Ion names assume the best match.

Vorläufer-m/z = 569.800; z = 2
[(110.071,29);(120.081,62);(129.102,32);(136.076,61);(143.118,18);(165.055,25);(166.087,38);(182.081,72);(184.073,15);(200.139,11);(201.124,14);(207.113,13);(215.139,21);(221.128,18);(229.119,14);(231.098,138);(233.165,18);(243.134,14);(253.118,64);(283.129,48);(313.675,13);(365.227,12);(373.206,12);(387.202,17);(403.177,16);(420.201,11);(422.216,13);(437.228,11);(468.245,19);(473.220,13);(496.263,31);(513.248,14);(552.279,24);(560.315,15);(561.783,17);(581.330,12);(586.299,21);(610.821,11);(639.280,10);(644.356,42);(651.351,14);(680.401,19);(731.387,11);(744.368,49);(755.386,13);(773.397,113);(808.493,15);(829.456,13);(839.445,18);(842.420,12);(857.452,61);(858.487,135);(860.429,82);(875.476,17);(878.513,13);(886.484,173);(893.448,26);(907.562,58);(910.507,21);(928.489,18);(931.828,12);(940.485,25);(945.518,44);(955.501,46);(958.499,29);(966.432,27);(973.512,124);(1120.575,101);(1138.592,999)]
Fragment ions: y1 +F (166.087); y2 +S (253.118); b3 +MRD (403.177); b5 +KL (644.356); b6 +E (773.397); b6^2 (387.202); b7 +L (886.484); b8 +S (973.512); b5-H2O^2 (313.675); b6-H2O (755.386); b8-H2O (955.501); a7 (858.487); a8 (945.518); p (1138.592); immonium F (120.081)
Top hit: MRDKLELSF
Estimated probability: 0.98
Runners-up: none found
Mods: none
Theoretical neutral mass: 1137.5852 Da
Explained intensity: 57%
Cleavages seen: 5 of 8
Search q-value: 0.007
Taxon: Homo sapiens
Precursor neutral mass: 1137.585 Da
Order taken from the database: M1-D3, K4-L5

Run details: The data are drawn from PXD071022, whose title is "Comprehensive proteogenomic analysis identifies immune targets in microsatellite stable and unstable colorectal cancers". Taxonomy: Homo sapiens. Recorded for this sample: material: primary tumor tissue (colon); clinical group: colorectal adenocarcinoma; extract: HLA class I peptides (W6/32 immunoprecipitation). Protease treatment was omitted before the peptides were measured. Spectra were acquired on Orbitrap Ascend.